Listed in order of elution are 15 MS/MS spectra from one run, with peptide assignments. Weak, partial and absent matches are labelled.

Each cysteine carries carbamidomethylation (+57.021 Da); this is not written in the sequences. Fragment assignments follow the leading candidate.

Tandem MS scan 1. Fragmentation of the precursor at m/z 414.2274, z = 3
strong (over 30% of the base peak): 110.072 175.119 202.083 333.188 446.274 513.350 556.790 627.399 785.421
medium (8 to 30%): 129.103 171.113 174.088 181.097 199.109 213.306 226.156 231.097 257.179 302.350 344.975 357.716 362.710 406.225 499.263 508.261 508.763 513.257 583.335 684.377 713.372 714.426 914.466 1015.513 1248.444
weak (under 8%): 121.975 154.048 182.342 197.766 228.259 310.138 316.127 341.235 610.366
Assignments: y1 = 175.119; y3 = 333.188; y4 = 446.274; y5 = 583.335; y6 = 684.377; y7 = 785.421; y8 = 914.466; y9 = 1015.513; y9 2+ = 508.261; y10 2+ = 556.790; b2 = 226.156; y9-H2O 2+ = 499.263; int(PT-CO) = 171.113; int(PT-H2O) = 181.097; int(PT) = 199.109; int(TE) = 231.097; H immonium = 110.072; y9 2+ 13C = 508.763
Likeliest peptide: KPTETTHLSAR (0.99)
Species: Saccharomyces cerevisiae; Residues the ladder does not order: S9-A10

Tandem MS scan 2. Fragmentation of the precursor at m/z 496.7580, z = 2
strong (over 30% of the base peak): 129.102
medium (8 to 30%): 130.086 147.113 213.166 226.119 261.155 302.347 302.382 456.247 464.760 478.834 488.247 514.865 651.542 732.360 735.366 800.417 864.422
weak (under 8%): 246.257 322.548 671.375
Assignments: y1 = 147.113; y2 = 261.155; y6 = 735.366; b6 = 732.360; y1-H2O = 129.102; y1-NH3 = 130.086; y6-CH4SO = 671.375; y7-CH4SO = 800.417; p-CH4SO 2+ = 464.760; p-NH3 2+ = 488.247
Likeliest peptide: KEDLM(+15.99)VNK (0.99)
Species: Saccharomyces cerevisiae; Residues the ladder does not order: K1-E2, D3-V6

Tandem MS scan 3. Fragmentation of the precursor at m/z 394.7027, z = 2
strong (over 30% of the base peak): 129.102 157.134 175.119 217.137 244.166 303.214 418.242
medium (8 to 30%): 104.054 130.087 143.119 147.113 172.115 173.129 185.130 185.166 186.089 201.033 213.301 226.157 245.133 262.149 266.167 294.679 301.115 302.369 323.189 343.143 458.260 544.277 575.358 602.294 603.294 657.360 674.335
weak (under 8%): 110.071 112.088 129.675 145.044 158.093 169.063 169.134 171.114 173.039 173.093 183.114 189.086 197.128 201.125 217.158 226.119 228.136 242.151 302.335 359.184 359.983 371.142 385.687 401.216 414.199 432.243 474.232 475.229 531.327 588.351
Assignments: y1 = 147.113; y2 = 244.166; y5 = 544.277; y6 = 657.360; b2 = 245.133; y1-H2O = 129.102; y1-NH3 = 130.087; y2-H2O = 226.157; a2 = 217.137; int(NAD) = 301.115; int(INAD) = 414.199; M immonium = 104.054
Likeliest peptide: MINADPK (0.85)
Species: Saccharomyces cerevisiae; Residues the ladder does not order: N3-D5

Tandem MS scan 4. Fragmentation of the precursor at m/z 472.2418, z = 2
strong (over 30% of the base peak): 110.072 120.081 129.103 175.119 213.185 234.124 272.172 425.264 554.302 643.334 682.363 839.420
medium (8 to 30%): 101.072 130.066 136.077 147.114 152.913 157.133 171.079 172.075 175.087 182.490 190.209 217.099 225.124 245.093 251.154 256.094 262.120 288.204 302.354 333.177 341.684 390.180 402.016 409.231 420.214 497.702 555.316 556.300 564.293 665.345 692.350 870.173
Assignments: y1 = 175.119; y2 = 288.204; y3 = 425.264; y4 = 554.302; y5 = 682.363; y5 2+ = 341.684; b2 = 262.120; b3 = 390.180; y5-NH3 = 665.345; y5-NH3 2+ = 333.177; b2-NH3 = 245.093; a2 = 234.124; Q immonium = 101.072; H immonium = 110.072; F immonium = 120.081
Likeliest peptide: NFQEHLR (0.99)
Species: Saccharomyces cerevisiae; Residues the ladder does not order: N1-F2

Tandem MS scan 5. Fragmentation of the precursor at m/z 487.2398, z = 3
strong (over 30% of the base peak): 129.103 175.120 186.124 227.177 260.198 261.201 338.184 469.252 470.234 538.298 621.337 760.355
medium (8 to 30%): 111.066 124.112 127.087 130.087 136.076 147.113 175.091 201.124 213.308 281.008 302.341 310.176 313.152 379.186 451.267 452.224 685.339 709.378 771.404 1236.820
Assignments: y1 = 175.120; y2 = 338.184; y3 = 451.267; y4 = 538.298; y5 = 685.339; y5-CH4SO = 621.337; b7-H2O 2+ = 379.186; Y immonium = 136.076
Likeliest peptide: KAM(+15.99)LNNSM(+15.99)SLYR (0.90)
Species: Saccharomyces cerevisiae; Residues the ladder does not order: K1-S7

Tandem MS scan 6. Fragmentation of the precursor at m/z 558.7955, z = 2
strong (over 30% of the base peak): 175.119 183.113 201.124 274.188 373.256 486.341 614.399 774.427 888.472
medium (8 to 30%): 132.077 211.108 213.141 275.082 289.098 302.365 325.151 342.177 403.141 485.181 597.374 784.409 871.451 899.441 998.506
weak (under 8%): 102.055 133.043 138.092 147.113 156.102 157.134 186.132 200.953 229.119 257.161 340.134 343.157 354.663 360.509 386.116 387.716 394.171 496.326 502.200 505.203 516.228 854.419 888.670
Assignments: y1 = 175.119; y2 = 274.188; y3 = 373.256; y4 = 486.341; y5 = 614.399; y6 = 774.427; y6 2+ = 387.716; y7 = 888.472; b2 = 229.119; b3 = 343.157; y2-NH3 = 257.161; y5-NH3 = 597.374; y7-NH3 = 871.451; b2-H2O = 211.108; b3-H2O = 325.151; b4-H2O = 485.181; a1 = 102.055; a2 = 201.124; int(NC) = 275.082; int(CQ) = 289.098; int(NCQ) = 403.141; C(cam) immonium = 133.043
Likeliest peptide: EVNCQIVVR (0.99)
Species: Saccharomyces cerevisiae; Residues the ladder does not order: E1-V2

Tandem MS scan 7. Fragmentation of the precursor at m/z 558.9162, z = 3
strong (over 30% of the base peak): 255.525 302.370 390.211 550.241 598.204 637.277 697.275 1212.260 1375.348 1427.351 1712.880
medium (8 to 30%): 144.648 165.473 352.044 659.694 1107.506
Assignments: y4 = 390.211; y5 = 550.241; y6 = 637.277; b5 = 598.204; b6 = 697.275
Likeliest peptide: HCQGDVLEVSCGTGR (0.90)
Species: Saccharomyces cerevisiae; Residues the ladder does not order: H1-D5, L7-V9, G12-R15

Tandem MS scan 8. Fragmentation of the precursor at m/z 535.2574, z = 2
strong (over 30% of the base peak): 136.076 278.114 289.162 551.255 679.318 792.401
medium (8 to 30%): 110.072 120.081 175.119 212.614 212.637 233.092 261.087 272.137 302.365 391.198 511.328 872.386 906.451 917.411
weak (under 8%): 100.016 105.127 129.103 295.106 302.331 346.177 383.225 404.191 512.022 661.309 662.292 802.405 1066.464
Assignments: y1 = 175.119; y2 = 289.162; y3 = 404.191; y4 = 551.255; y5 = 679.318; y6 = 792.401; y7 = 906.451; b2 = 278.114; b3 = 391.198; y2-NH3 = 272.137; y5-H2O = 661.309; y5-NH3 = 662.292; b2-NH3 = 261.087; F immonium = 120.081; Y immonium = 136.076
Likeliest peptide: YNLQFDNR (0.99)
Species: Saccharomyces cerevisiae; Residues the ladder does not order: none

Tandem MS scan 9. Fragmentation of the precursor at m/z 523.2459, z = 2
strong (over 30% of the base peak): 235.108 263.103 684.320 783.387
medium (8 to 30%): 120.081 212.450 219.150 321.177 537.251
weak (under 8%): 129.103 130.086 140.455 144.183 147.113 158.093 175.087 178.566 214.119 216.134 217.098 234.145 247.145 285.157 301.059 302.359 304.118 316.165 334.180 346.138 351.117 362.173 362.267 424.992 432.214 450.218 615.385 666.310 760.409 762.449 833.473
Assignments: y1 = 147.113; y2 = 234.145; y3 = 321.177; y4 = 450.218; y5 = 537.251; y6 = 684.320; y7 = 783.387; b2 = 263.103; b3 = 362.173; y1-H2O = 129.103; y1-NH3 = 130.086; y2-H2O = 216.134; y4-NH3 2+ = 217.098; y6-H2O = 666.310; a2 = 235.108; a3 = 334.180; int(FV-CO) = 219.150; int(FV) = 247.145; F immonium = 120.081
Likeliest peptide: DFVFSESSK (0.99)
Species: Saccharomyces cerevisiae; Residues the ladder does not order: D1-F2

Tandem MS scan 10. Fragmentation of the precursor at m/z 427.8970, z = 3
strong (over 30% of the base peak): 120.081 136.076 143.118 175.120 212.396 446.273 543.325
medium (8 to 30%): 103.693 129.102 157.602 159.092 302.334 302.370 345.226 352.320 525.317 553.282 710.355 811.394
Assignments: y1 = 175.120; y3 = 345.226; y4 = 446.273; y5 = 543.325; b4 = 553.282; y5-H2O = 525.317; F immonium = 120.081; Y immonium = 136.076; W immonium = 159.092
Likeliest peptide: YNKFWPTVAR (0.99)
Species: Saccharomyces cerevisiae; Residues the ladder does not order: Y1-F4, V8-A9

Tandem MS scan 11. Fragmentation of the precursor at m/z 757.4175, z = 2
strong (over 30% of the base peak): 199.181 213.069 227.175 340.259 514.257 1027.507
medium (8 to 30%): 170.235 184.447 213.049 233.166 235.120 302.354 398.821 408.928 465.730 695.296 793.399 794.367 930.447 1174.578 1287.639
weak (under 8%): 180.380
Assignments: y7 = 793.399; y8 = 930.447; y8 2+ = 465.730; y9 = 1027.507; y9 2+ = 514.257; y10 = 1174.578; y11 = 1287.639; b2 = 227.175; b3 = 340.259; a2 = 199.181; int(PH) = 235.120; int(PHTTEE) = 695.296
Likeliest peptide: IILFPHTTEEVSK (0.90)
Species: Saccharomyces cerevisiae; Residues the ladder does not order: T7-K13

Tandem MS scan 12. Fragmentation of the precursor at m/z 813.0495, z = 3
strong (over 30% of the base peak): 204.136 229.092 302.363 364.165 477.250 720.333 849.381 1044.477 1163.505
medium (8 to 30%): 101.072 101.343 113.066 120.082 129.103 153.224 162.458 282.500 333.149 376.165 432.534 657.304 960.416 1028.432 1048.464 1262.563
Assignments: y2 = 204.136; y3 = 364.165; y4 = 477.250; y6 = 720.333; y7 = 849.381; y9 = 1048.464; y10 = 1163.505; y11 = 1262.563; b2 = 229.092; b3 = 376.165; y1-H2O = 129.103; y8-NH3 = 960.416; b6-NH3 = 657.304; b10-H2O = 1044.477; Q immonium = 101.072; F immonium = 120.082
Likeliest peptide: NNFGQISDVSIVDAQENEICGK (0.90)
Species: Saccharomyces cerevisiae; Residues the ladder does not order: G4-I11, A14-Q15, N17-E18, G21-K22

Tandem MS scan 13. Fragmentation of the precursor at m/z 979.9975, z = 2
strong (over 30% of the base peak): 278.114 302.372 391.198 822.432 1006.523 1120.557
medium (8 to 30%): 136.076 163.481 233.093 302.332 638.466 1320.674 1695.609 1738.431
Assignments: y7 = 822.432; y9 = 1006.523; y10 = 1120.557; y12 = 1320.674; b2 = 278.114; b3 = 391.198; Y immonium = 136.076
Likeliest peptide: YNIFTSINPSPYSITNK (0.90)
Species: Saccharomyces cerevisiae; Residues the ladder does not order: Y1-N2, F4-T5, S6-I7, P9-S10, P11-K17

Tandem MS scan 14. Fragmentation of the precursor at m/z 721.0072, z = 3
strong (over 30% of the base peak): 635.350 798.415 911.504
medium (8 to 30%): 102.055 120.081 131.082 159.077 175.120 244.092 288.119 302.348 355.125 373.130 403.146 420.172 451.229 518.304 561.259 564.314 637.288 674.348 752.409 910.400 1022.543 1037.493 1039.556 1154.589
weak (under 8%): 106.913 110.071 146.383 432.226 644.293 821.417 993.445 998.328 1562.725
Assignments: y1 = 175.120; y3 = 432.226; y4 = 561.259; y5 = 674.348; y6 = 821.417; y8 = 1037.493; b6 = 637.288; b9 = 910.400; b10-H2O = 993.445; E immonium = 102.055; H immonium = 110.071; F immonium = 120.081
Likeliest peptide: HIGDVDTGDTITDFLEQER (0.90)
Species: Saccharomyces cerevisiae; Residues the ladder does not order: H1-D6, T7-D9, T10-I11, T12-D13, Q17-E18

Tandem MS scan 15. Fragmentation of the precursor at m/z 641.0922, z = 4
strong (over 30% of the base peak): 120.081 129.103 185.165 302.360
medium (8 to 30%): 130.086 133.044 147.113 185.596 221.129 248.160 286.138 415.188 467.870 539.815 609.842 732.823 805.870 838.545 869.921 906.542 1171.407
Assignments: y1 = 147.113; y2 = 248.160; y13 2+ = 805.870; b8 = 838.545; y1-H2O = 129.103; y1-NH3 = 130.086; F immonium = 120.081; C(cam) immonium = 133.044
Likeliest peptide: KVLPTLSVLFCGEIDHFKNDTK (0.60)

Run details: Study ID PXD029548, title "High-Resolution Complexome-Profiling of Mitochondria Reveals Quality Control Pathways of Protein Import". The sample originates from Saccharomyces cerevisiae. Mitochondria (1 mg) isolated by differential centrifugation, solubilised in 1% digitonin, separated by blue native gradient PAGE, cryo-sliced (300 µm); slices digested and analysed by LC-MS/MS on an Orbitrap Exploris 480. Recorded for this sample: material: isolated mitochondria; extract: digitonin-solubilised protein complexes, blue native gel slice; fraction: gel slice 113. Protease: trypsin. Instrument for these spectra: Orbitrap Exploris 480.